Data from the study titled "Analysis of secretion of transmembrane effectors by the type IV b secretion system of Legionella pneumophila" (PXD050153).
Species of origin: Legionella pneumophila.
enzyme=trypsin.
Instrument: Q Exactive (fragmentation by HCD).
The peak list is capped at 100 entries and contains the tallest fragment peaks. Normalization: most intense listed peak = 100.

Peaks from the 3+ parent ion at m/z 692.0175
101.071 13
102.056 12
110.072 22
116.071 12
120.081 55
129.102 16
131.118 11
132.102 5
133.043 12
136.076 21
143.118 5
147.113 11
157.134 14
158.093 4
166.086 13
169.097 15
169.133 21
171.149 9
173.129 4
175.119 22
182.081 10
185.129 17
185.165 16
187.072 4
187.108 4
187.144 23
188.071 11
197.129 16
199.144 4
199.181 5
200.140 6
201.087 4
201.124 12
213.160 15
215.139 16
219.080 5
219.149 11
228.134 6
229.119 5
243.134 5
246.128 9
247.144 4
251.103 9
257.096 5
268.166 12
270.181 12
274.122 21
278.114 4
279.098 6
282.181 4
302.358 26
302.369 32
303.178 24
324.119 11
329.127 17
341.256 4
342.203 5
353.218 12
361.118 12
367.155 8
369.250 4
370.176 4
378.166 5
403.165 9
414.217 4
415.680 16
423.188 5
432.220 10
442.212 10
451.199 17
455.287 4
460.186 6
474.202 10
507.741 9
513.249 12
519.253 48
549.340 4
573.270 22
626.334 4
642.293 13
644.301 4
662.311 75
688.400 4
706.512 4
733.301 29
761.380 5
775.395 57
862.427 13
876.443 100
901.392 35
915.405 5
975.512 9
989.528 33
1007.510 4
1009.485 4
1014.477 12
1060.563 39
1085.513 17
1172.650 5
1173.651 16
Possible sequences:
  LC[Carbamidomethyl]EAVC[Carbamidomethyl]PALAITIE[Methyl]SEQR 0.90
Molecular formula: C87H148N24O30S2
Protein's organism: Legionella pneumophila
Observed mass: 2073.031 Da
Order not shown by the fragments: L1-C2, P7-A8
Matched peaks:
876.44,y7
662.31,y5
775.40,y6
519.25,y4
1060.56,y9
901.39,b8
989.53,y8
733.30,b6
303.18,y2
187.14,int. IT-CO
573.27,b5
175.12,y1
274.12,b2
185.13,int. AL
1085.51,b10
329.13,int. C[Carbamidomethyl]PA
1173.65,y10
197.13,int. IT-H2O
215.14,int. IT
169.10,int. PA
157.13,int. AL-CO
101.07,imm(Q)
133.04,imm(C(cam))
1014.48,b9
361.12,int. C[Carbamidomethyl]EA
353.22,int. PALA
102.06,imm(E)
442.21,int. C[Carbamidomethyl]PAL
432.22,y3
474.20,b4
403.17,b3
246.13,a2
460.19,int. C[Carbamidomethyl]EAV
282.18,int. PAL
158.09,y1-NH3
644.30,y5-H2O
369.25,int. ALAI
201.09,int. EA